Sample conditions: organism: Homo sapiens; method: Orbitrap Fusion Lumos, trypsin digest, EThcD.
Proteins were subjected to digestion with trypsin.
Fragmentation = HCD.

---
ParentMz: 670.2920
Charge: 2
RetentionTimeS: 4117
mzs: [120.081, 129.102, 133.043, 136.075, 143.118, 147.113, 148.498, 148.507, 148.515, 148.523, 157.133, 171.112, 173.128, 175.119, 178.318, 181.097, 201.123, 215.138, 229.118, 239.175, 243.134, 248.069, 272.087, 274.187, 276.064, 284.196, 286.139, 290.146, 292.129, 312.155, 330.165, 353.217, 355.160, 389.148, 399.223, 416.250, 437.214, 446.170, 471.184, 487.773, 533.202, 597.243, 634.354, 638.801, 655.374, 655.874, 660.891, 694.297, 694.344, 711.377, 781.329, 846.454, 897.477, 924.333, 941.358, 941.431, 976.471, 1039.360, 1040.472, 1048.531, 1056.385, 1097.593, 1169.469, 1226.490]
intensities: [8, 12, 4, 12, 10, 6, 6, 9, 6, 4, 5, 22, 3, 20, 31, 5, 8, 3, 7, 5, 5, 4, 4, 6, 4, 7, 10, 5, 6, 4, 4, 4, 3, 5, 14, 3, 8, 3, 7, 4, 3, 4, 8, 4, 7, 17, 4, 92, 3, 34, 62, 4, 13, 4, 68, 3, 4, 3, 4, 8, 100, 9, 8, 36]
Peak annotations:
1056.39  y8
694.30  y5
941.36  y7
781.33  y6
1226.49  y10
171.11  b2
175.12  y1
399.22  b4
286.14  internal GLD
143.12  a2
1169.47  y9
437.21  y3
120.08  immonium F
201.12  internal LD-CO
229.12  internal LD
471.18  y7²⁺
284.20  b3
290.15  y2
389.15  internal LDC(+57.02)
276.06  internal DC(+57.02)
597.24  y4
924.33  y7-NH3
133.04  immonium C(cam)
248.07  internal C(+57.02)S
446.17  internal GLDC(+57.02)
1039.36  y8-NH3
Sequences that fit: {"LGLDC(+57.02)SPC(+57.02)FDR": "99%"}
Molecular formula: C55H86N16O19S2 | Calculated mass: 1338.5697 Da | Matched intensity: 66% | Bonds covered: 10 of 10 | Measured neutral mass: 1338.569 Da | Order not fixed by the main ion series: none